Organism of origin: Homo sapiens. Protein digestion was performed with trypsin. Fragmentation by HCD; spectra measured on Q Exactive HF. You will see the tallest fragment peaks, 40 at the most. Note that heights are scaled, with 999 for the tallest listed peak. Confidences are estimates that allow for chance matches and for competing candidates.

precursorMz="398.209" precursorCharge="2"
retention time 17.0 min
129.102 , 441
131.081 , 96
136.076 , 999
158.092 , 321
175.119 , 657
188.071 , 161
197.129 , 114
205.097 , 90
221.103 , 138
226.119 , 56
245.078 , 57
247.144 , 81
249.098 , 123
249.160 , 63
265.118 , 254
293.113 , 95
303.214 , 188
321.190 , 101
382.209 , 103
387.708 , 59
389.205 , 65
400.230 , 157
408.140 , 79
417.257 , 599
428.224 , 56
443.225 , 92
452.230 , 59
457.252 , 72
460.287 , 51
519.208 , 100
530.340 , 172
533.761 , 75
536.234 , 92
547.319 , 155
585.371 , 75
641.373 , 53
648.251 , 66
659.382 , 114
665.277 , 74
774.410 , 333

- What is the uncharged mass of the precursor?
  A neutral mass of 794.403 Da follows from (m/z − 1.00728) × 2.

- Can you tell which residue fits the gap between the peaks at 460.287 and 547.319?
  They sit 87.032 apart, and that matches serine (S) (residue mass 87.032).

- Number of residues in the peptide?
  7 residues in total.

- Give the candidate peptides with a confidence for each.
  [Gln->pyro-Glu]-QHSALTR, high, 99%

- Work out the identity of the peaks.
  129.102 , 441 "?"
131.081 , 96 "?"
136.076 , 999 "?"
158.092 , 321 "y1-NH3"
175.119 , 657 "y1"
188.071 , 161 "?"
197.129 , 114 "?"
205.097 , 90 "?"
221.103 , 138 "a2"
226.119 , 56 "?"
245.078 , 57 "?"
247.144 , 81 "?"
249.098 , 123 "b2"
249.160 , 63 "?"
265.118 , 254 "?"
293.113 , 95 "?"
303.214 , 188 "?"
321.190 , 101 "?"
382.209 , 103 "?"
387.708 , 59 "?"
389.205 , 65 "prec-H2O++"
400.230 , 157 "?"
408.140 , 79 "?"
417.257 , 599 "?"
428.224 , 56 "?"
443.225 , 92 "?"
452.230 , 59 "?"
457.252 , 72 "?"
460.287 , 51 "y4"
519.208 , 100 "?"
530.340 , 172 "?"
533.761 , 75 "?"
536.234 , 92 "?"
547.319 , 155 "y5"
585.371 , 75 "?"
641.373 , 53 "?"
648.251 , 66 "?"
659.382 , 114 "?"
665.277 , 74 "?"
774.410 , 333 "?"
Likely interfering peptide: KYEDEINKR [z=3] - 303.21 -> y2, 417.26 -> y3, 530.34 -> y4, 536.23 -> b4, 659.38 -> y5, 665.28 -> b5, 774.41 -> y6